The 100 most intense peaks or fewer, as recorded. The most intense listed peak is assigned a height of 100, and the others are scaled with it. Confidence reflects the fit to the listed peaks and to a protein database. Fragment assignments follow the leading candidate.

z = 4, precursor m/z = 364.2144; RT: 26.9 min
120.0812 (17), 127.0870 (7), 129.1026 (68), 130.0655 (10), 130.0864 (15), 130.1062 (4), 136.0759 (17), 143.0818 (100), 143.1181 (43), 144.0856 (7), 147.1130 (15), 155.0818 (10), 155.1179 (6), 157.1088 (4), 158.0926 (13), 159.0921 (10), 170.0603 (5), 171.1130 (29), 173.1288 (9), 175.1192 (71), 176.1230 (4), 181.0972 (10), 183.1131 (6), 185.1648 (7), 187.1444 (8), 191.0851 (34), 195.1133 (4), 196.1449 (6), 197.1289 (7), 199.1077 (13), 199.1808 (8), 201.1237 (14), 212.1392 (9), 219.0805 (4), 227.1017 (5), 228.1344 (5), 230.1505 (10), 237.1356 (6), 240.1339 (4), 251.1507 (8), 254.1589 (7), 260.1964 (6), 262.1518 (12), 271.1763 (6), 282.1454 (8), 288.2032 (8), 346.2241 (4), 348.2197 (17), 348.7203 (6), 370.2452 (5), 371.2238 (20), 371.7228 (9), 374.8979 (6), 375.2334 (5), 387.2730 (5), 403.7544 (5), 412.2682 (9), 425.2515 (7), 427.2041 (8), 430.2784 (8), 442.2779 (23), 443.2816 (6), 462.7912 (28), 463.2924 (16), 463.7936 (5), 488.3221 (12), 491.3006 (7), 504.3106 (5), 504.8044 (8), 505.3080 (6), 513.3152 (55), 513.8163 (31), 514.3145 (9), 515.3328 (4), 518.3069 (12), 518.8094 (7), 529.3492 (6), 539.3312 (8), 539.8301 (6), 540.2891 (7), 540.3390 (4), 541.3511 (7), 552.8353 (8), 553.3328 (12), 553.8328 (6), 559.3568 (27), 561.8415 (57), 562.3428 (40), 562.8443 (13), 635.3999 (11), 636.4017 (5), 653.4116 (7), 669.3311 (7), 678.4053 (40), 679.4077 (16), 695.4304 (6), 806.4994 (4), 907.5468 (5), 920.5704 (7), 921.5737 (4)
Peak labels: y1 175.1192 | y2 288.2032 | y4 442.2779 | y6 695.4304 | y6^2 348.2197 | y7^2 412.2682 | y8^2 462.7912 | y9^2 513.3152 | y10^2 561.8415 | y10^3 374.8979 | b2 201.1237 | y1-18 157.1088 | y1-17 158.0926 | y2-17 271.1763 | y4-17 425.2515 | y6-17 678.4053 | y7-17 806.4994 | y7-17^2 403.7544 | y8-17 907.5468 | y9-18^2 504.3106 | y9-17^2 504.8044 | y10-18^2 552.8353 | y10-17^2 553.3328 | b2-18 183.1131 | a2 173.1288 | y1 isotope 176.1230 | y6^2 isotope 348.7203 | y10^3 isotope 375.2334 | y4 isotope 443.2816 | y8^2 isotope 463.2924 | y8^2 2nd isotope 463.7936 | y9-17^2 isotope 505.3080 | y9^2 isotope 513.8163 | y9^2 2nd isotope 514.3145 | y10-17^2 isotope 553.8328 | y10^2 isotope 562.3428 | y10^2 2nd isotope 562.8443 | y6-17 isotope 679.4077
Possible identities:
#1 ISMPTTKPRPGLR, probability 0.99
Mods: none | Molecular formula: C63H112N20O17S | Monoisotopic mass: 1452.8235 Da | Mass error: +3.4 ppm | Intensity explained: 44% | Backbone bonds with an ion: 9 of 12 | Protein: Ubinuclein-2 (UBN2, Q6ZU65) | Precursor neutral mass: 1452.828 Da

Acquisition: The sample derives from Homo sapiens. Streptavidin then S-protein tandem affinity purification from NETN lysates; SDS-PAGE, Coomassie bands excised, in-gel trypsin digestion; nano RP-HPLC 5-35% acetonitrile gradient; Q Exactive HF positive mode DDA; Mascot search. Experimental condition: strain: HEK293T; material: cells; genotype: overexpression of SFB-tagged ASF1A; treatment: bait: SFB-ASF1A; extract: tandem affinity purification. Peptides were generated by digestion with trypsin. The instrument in this experiment was Q Exactive HF; ions were fragmented by HCD.